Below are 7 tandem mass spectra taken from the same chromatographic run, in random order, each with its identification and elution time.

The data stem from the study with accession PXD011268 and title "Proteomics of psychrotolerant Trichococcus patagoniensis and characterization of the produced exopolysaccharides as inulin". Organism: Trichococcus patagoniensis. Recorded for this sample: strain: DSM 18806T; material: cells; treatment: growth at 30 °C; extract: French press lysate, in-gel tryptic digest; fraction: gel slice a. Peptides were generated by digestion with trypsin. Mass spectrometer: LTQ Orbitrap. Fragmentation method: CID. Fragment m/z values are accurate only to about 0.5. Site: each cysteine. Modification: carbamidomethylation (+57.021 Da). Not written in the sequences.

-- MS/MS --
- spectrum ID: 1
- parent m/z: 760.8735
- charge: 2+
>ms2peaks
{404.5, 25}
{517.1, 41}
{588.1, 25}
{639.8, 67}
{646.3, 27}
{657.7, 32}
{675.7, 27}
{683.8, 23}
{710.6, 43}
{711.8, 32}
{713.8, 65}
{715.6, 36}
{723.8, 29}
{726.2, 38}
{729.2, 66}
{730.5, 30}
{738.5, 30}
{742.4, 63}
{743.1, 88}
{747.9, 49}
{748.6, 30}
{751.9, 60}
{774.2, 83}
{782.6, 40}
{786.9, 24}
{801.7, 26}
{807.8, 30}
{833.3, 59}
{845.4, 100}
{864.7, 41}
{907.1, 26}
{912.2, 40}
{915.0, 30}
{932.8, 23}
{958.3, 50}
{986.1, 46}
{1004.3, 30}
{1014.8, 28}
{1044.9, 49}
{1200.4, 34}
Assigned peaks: 517.1: y5; 588.1: y6 +A; 774.2: y8 +DA; 845.4: y9 +A; 958.3: y10 +I; 1004.3: b10; 729.2: b7-H2O; 1200.4: b12-H2O; 751.9: prec-H2O++
Best match: ETMNSIADAALTGAR
How sure: 99%
Retention time: 33.1 min

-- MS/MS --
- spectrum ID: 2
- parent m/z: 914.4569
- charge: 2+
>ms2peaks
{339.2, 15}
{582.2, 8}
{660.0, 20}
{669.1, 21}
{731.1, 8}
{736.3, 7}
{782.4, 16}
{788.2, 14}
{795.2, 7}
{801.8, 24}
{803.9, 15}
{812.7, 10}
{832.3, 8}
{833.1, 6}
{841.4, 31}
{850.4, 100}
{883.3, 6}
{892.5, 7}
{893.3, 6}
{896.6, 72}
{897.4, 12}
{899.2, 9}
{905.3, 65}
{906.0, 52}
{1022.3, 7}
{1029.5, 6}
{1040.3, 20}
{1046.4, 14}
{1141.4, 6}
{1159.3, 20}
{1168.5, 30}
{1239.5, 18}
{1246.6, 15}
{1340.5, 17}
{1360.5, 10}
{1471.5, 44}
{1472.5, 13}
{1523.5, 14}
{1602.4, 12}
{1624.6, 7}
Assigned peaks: 582.2: y5; 669.1: y6 +S; 782.4: y7 +I; 1040.3: y9 +EE; 1168.5: y10 +K; 1239.5: y11 +A; 1340.5: y12 +T; 1471.5: y13 +M; 736.3: y13++; 1602.4: y14 +M; 801.8: y14++; 850.4: y15++ +P; 660.0: b6; 788.2: b7 +K; 1046.4: b9 +EE; 1159.3: b10 +I; 1246.6: b11 +S; 1360.5: b12 +N; 1523.5: b13 +Y; 1624.6: b14 +T; 812.7: b14++; 1022.3: y9-H2O; 339.2: b3-H2O; 899.2: b8-H2O; 1029.5: b9-NH3; 1141.4: b10-H2O; 803.9: b14-H2O++; 832.3: b15-H2O++; 841.4: b15++ or y15-H2O++; 905.3: prec-H2O++; 1472.5: y13 13C
Best match: KPMMTAKEEISNYTGK
How sure: 99%
Retention time: 21.5 min

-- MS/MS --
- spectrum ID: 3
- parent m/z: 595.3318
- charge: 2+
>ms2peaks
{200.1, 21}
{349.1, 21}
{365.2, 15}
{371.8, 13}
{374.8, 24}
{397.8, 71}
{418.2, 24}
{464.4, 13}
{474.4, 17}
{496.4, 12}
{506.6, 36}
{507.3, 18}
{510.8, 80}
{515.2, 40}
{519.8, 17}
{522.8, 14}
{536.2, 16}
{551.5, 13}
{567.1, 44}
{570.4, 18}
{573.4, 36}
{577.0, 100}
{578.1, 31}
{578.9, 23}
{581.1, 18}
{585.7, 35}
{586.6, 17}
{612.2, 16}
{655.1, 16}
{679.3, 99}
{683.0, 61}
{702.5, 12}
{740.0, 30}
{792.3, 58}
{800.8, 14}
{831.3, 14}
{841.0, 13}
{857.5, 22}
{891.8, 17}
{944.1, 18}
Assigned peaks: 349.1: y3 +SSR; 507.3: y5 +GT; 679.3: y7 +TA; 792.3: y8 +I; 200.1: b3 +AGA; 612.2: b7
Best match: AGAVVITAGTSSR
How sure: 99%
Retention time: 17.4 min

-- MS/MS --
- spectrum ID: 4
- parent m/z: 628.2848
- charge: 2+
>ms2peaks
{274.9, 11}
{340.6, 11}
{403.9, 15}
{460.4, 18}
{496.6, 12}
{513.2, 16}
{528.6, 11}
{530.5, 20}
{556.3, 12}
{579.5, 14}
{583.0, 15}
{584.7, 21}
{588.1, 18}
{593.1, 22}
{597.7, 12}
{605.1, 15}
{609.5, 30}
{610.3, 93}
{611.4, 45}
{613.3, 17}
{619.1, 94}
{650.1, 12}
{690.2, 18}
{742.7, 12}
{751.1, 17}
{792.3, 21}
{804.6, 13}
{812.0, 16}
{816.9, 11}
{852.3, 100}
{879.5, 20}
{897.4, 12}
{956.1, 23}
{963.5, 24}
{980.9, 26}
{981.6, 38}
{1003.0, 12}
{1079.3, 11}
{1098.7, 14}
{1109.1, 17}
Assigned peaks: 588.1: y5; 751.1: y6 +Y; 852.3: y7 +T; 981.6: y8 +E; 274.9: b2 +NC; 403.9: b3 +E; 650.1: b5-H2O; 619.1: prec-H2O++
Best match: NCETYQEIAK
How sure: 99%
Retention time: 17.2 min

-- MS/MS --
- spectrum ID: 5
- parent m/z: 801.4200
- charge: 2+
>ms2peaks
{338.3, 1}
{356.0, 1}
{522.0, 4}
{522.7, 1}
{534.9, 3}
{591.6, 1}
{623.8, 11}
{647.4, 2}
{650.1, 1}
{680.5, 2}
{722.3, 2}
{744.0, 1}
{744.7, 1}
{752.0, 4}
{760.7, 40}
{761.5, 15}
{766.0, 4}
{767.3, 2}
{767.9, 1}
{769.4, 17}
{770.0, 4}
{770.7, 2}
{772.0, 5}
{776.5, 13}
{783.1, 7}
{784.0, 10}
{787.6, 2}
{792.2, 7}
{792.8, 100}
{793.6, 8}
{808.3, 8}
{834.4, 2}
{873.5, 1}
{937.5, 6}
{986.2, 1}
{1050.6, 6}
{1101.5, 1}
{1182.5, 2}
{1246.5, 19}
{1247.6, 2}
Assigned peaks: 522.0: y4; 808.3: y7 +GTK; 937.5: y8 +E; 1050.6: y9 +L; 1246.5: y11 +PV; 623.8: y11++; 776.5: b7-H2O; 792.8: prec-H2O++; 1247.6: y11 13C
Best match: QNLPVLEGTKEM[Oxidation]AR
How sure: 99%
Retention time: 22.2 min

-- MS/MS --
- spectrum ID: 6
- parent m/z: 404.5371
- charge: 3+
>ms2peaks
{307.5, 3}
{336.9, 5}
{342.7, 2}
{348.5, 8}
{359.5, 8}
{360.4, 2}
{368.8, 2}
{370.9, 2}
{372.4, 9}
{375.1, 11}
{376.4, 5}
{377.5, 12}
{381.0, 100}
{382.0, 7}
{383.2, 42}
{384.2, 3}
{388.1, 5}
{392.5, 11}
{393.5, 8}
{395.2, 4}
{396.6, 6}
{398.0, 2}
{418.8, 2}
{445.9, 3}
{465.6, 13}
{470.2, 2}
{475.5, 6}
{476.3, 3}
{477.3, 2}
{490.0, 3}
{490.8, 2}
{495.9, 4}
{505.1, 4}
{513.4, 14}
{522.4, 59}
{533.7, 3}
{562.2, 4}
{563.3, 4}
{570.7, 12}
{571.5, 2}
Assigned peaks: 465.6: y8++; 522.4: y9++ +N; 570.7: y10++ +P; 381.0: y10+++; 513.4: y9-H2O++
Best match: APNGQTM[Oxidation]HIAR
How sure: 99%
Retention time: 8.0 min

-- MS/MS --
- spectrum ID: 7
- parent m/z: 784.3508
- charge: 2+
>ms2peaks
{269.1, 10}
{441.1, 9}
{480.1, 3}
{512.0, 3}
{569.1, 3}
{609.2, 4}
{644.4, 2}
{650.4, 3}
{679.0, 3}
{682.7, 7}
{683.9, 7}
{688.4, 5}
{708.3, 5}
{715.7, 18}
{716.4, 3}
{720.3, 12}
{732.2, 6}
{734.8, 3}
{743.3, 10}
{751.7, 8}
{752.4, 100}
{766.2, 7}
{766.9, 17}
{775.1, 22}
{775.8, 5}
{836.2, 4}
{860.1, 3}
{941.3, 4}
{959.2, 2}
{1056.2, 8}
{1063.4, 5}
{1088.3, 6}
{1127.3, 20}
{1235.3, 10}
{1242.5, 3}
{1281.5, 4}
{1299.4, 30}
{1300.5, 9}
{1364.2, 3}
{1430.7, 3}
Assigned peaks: 480.1: y4; 708.3: y6 +VE; 836.2: y7 +K; 1056.2: y9 +GY; 1127.3: y10 +A; 1242.5: y11 +D; 1299.4: y12 +G; 650.4: y12++; 715.7: y13++ +M; 269.1: b2 +HM; 441.1: b4 +GD; 512.0: b5 +A; 569.1: b6 +G; 732.2: b7 +Y; 860.1: b8 +K; 959.2: b9 +V; 1088.3: b10 +E; 1235.3: b11 +M[Oxidation]; 1364.2: b12 +E; 682.7: b12++; 1281.5: y12-H2O; 941.3: b9-H2O; 775.1: prec-H2O++; 1300.5: y12 13C
Best match: HMGDAGYKVEM[Oxidation]EGK
How sure: 99%
Retention time: 12.7 min